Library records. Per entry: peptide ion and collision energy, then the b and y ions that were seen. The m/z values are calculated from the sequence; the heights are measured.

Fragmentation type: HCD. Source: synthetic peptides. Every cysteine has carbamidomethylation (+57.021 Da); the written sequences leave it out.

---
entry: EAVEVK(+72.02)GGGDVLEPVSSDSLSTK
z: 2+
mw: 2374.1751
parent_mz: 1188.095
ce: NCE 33
Mz: [147.113,201.087,300.155,335.193,429.198,528.266,535.309,650.336,728.383,737.368,824.400,824.407,1020.521,1149.563,1262.647,1361.716,1647.807]
ab: [12,21,28,17,43,14,22,9,7,17,35,35,100,21,19,15,31]
ann: ["y1","b2","b3","y3","b4","b5","y5","y6","b6","y7","y8","y17 2+","y10","y11","y12","y13","y17"]

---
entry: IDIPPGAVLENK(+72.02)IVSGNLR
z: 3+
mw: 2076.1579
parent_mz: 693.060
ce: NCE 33
Mz: [175.119,229.118,288.203,342.202,402.246,439.255,459.267,479.788,546.299,645.368,664.366,758.452,763.435,819.962,868.489,876.519,958.568,1005.562,1072.611,1119.604,1201.654,1314.738,1319.721,1413.806,1541.865,1638.917]
ab: [11,18,3,5,1,2,22,1,60,100,14,50,8,8,46,2,8,2,11,3,10,7,5,3,2,3]
ann: ["y1","b2","y2","b3","y3","b4","y4","y8 2+","y5","y6","b7","y7","b8","y15 2+","y16 2+","b9","y8","b10","y9","b11","y10","y11","b12","y12","y14","y15"]

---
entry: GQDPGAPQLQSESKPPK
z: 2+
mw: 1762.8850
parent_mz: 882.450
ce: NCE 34
Mz: [147.113,186.087,244.166,301.114,341.218,398.167,455.188,469.313,526.226,556.345,619.841,655.359,683.870,685.388,732.396,772.420,900.479,1013.563,1141.621,1238.674,1309.711,1366.733,1463.785]
ab: [11,11,27,15,100,5,4,6,46,10,49,6,3,4,58,18,15,17,7,85,5,9,15]
ann: ["y1","b2","y2","b3","y3","b4","b5","y4","b6","y5","y11 2+","y12 2+","y13 2+","y6","y14 2+","y7","y8","y9","y10","y11","y12","y13","y14"]

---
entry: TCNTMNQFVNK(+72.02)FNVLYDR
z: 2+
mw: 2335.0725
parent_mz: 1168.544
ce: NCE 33
Mz: [175.119,290.146,453.209,566.293,665.362,779.405,926.473,1126.589,1240.632,1339.700,1486.769,1614.828,1728.870,1859.911]
ab: [60,17,40,50,16,39,53,26,100,58,70,25,42,15]
ann: ["y1","y2","y3","y4","y5","y6","y7","y8","y9","y10","y11","y12","y13","y14"]

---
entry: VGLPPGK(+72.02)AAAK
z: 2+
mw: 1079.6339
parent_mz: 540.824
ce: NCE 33
Mz: [147.113,157.097,218.150,270.181,289.187,357.711,360.224,367.234,406.237,560.340,617.362,714.414,811.467,924.551,981.573]
ab: [10,4,2,4,2,18,2,1,100,1,4,37,50,1,2]
ann: ["y1","b2","y2","b3","y3","y7 2+","y4","b4","y8 2+","y5","y6","y7","y8","y9","y10"]

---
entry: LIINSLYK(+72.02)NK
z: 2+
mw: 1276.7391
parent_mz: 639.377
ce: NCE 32
Mz: [147.113,227.175,261.156,340.259,454.302,461.272,541.334,624.335,737.419,824.451,938.494,1051.578]
ab: [26,100,19,3,2,26,2,18,10,12,21,16]
ann: ["y1","b2","y2","b3","b4","y3","b5","y4","y5","y6","y7","y8"]

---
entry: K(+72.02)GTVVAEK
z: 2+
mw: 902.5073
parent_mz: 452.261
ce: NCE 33
Mz: [147.113,258.145,276.155,347.193,446.261,703.398]
ab: [88,94,70,58,86,100]
ann: ["y1","b2","y2","y3","y4","y7"]

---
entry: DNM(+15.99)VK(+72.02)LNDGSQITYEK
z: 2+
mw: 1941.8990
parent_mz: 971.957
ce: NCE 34
Mz: [147.113,230.077,377.113,439.219,476.181,540.266,653.350,925.463,1040.490,1267.616]
ab: [18,31,100,18,20,32,13,17,8,12]
ann: ["y1","b2","b3","y3","b4","y4","y5","y8","y9","y11"]

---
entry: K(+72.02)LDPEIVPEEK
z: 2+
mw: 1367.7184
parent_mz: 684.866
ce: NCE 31
Mz: [147.113,276.155,314.207,405.198,422.227,429.234,470.753,502.251,526.287,584.808,601.319,611.814,714.403,768.414,843.446,867.482,940.499,1055.526,1168.610,1222.620]
ab: [7,19,19,3,1,45,2,100,4,3,16,3,3,5,7,3,26,20,4,1]
ann: ["y1","y2","b2","y3","y7 2+","b3","y8 2+","y4","b4","y10 2+","y5","b10 2+","y6","b6","y7","b7","y8","y9","y10","b10"]

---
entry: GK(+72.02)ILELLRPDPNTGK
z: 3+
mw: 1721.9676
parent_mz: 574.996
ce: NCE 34
Mz: [147.113,204.134,258.145,305.182,371.229,419.225,442.733,499.275,516.278,555.817,620.338,676.880,728.357,733.422,884.458,997.543,1110.627,1239.669]
ab: [21,21,100,19,18,4,4,6,87,14,17,67,12,55,9,7,7,12]
ann: ["y1","y2","b2","y3","b3","y4","y8 2+","y9 2+","y5","y10 2+","y11 2+","y12 2+","y7","y13 2+","y8","y9","y10","y11"]

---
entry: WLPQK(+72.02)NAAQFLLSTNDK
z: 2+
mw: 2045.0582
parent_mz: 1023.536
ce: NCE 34
Mz: [147.113,262.140,300.171,376.183,477.230,564.262,677.346,790.430,873.955,937.499,1065.557,1136.595,1207.632,1321.675,1521.791,1746.902]
ab: [57,26,25,21,35,100,49,51,59,50,33,34,42,50,36,25]
ann: ["y1","y2","b2","y3","y4","y5","y6","y7","y15 2+","y8","y9","y10","y11","y12","y13","y15"]

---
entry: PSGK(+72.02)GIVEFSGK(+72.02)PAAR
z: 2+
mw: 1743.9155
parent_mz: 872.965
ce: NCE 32
Mz: [175.119,185.092,242.114,246.156,317.193,414.246,442.230,453.246,494.261,499.251,537.777,567.301,612.335,614.362,623.843,652.354,666.346,671.383,711.404,750.391,752.412,758.416,780.923,824.439,840.446,905.484,987.515,1034.526,1074.547,1131.568,1133.595,1246.679,1303.700,1331.684,1503.817,1560.838,1570.811,1647.870]
ab: [20,13,13,5,4,100,62,1,1,37,1,3,41,8,1,1,1,26,21,1,2,36,2,1,10,48,5,83,1,1,94,17,67,2,4,7,1,4]
ann: ["y1","b2","b3","y2","y3","y4","b4","y8 2+","b9 2+","b5","b10 2+","y10 2+","b6","y5","y11 2+","y12 2+","b12 2+","y6","b7","b14 2+","y13 2+","y7","y14 2+","y15 2+","b8","y8","b9","y9","b10","b11","y10","y11","y12","b12","y13","y14","b15","y15"]